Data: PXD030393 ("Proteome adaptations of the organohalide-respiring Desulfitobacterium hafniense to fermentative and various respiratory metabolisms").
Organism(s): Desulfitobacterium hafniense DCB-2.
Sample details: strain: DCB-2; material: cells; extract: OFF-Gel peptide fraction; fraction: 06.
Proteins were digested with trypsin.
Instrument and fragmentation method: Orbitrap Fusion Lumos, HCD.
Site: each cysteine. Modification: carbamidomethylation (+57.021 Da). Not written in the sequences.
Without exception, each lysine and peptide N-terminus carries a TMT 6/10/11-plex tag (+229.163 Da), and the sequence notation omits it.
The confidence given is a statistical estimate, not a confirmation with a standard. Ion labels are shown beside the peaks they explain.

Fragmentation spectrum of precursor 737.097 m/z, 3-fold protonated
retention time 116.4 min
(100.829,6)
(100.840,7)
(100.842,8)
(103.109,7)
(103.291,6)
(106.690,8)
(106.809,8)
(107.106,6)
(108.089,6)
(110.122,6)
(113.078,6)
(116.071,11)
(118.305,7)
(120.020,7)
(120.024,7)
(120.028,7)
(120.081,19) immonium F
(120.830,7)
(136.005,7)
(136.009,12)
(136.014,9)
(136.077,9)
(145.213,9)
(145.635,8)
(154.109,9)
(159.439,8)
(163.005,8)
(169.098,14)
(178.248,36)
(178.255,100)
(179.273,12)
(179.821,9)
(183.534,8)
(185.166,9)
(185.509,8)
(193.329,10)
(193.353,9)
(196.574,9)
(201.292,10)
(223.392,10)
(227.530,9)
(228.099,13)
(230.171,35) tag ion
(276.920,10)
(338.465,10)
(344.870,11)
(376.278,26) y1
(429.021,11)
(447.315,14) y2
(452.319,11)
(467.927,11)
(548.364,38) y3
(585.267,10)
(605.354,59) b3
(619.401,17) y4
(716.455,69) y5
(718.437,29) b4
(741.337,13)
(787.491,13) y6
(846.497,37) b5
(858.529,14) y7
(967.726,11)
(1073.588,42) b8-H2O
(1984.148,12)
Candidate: FIDLQTGSIFAAPATAK (99%)
Mods: only the fixed ones
Formula: C97[13C]8H167N21[15N]2O28
Share of listed intensity explained: 42%
Protein match: Rhomboid family protein (Dhaf_2772, B8FX77)
Order not fixed by the main ion series: F1-D3, T6-F10